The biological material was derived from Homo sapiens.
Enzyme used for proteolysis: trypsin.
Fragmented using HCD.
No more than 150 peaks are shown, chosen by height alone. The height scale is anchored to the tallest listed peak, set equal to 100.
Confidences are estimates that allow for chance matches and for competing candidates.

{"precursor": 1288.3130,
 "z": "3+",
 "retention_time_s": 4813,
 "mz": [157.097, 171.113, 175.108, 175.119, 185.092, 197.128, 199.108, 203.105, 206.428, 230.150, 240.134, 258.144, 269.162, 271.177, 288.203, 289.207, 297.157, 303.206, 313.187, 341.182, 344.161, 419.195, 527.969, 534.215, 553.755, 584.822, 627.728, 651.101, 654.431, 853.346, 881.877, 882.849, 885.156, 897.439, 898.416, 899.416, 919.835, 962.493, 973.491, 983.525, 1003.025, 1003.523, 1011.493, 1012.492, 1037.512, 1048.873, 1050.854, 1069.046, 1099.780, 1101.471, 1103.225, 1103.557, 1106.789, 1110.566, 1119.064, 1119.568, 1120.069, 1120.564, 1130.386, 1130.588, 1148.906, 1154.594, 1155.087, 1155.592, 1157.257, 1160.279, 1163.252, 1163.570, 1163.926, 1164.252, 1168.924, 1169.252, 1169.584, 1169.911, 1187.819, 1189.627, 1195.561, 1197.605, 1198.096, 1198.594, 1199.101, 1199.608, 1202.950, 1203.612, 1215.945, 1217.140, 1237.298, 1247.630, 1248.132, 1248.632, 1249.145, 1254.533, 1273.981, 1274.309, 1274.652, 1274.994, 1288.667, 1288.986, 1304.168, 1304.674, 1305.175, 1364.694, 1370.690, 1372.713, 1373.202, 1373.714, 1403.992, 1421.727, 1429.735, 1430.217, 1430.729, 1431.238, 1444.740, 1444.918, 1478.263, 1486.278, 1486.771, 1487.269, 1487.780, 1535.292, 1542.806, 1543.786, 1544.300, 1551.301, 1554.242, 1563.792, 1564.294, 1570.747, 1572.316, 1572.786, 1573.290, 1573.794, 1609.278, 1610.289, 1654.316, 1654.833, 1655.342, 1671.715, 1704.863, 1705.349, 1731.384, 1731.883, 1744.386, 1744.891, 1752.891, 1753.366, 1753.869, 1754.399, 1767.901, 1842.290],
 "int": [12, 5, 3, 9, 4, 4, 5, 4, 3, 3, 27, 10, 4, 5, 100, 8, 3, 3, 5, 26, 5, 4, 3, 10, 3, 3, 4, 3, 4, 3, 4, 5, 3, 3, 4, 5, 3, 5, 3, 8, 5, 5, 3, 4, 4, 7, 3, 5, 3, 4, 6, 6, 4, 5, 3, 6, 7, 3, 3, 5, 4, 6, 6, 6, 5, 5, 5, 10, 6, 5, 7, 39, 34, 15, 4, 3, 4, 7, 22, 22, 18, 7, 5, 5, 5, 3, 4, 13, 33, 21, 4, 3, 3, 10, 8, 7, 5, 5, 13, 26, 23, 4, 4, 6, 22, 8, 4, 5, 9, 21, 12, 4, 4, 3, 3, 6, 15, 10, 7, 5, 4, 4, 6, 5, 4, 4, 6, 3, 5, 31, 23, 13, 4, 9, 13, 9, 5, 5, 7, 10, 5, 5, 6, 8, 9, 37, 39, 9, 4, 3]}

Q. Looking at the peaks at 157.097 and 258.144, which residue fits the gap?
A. The residue matching the gap of 101.047 is threonine (T), residue mass 101.048.

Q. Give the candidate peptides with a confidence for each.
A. (+43.01)-LTTPTYGDLNHLVSATMSGVTTC(+57.02)LRFPGQLNADLR
ID confidence: near certain
Other candidates: none close

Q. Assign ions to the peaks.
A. 175.119 (y1), 288.203 (y2), 983.525 (y9), 1130.588 (y10), 1003.025 (y18^2+), 1119.064 (y20^2+), 1154.594 (y21^2+), 1198.096 (y22^2+), 1247.630 (y23^2+), 1304.168 (y24^2+), 1372.713 (y25^2+), 1429.735 (y26^2+), 1486.278 (y27^2+), 1543.786 (y28^2+), 1572.316 (y29^2+), 1752.891 (y32^2+), 1168.924 (y32^3+), 157.097 (b1), 258.144 (b2), 271.177 (y2-NH3), 1542.806 (y13-NH3), 1110.566 (y20-NH3^2+), 1535.292 (y28-NH3^2+), 1563.792 (y29-NH3^2+), 1744.386 (y32-NH3^2+), 240.134 (b2-H2O), 341.182 (b3-H2O), 1572.786 (b29-H2O^2+), 230.150 (a2), 171.113 (int. TP-CO), 175.108 (int. TT-CO), 185.092 (int. TT-H2O), 199.108 (int. TP), 203.105 (int. TT), 419.195 (int. PTYG), 289.207 (y2 13C), 1003.523 (y18^2+ 13C), 1119.568 (y20^2+ 13C), 1120.069 (y20^2+ 13C2), 1120.564 (y20^2+ 13C3), 1155.087 (y21^2+ 13C), 1155.592 (y21^2+ 13C2), 1198.594 (y22^2+ 13C), 1199.101 (y22^2+ 13C2), 1199.608 (y22^2+ 13C3), 1248.132 (y23^2+ 13C), 1248.632 (y23^2+ 13C2), 1304.674 (y24^2+ 13C), 1305.175 (y24^2+ 13C2), 1486.771 (y27^2+ 13C), 1487.269 (y27^2+ 13C2), 1487.780 (y27^2+ 13C3), 1544.300 (y28^2+ 13C), 1564.294 (y29-NH3^2+ 13C), 1573.290 (b29-H2O^2+ 13C), 1573.794 (b29-H2O^2+ 13C2), 1744.891 (y32-NH3^2+ 13C)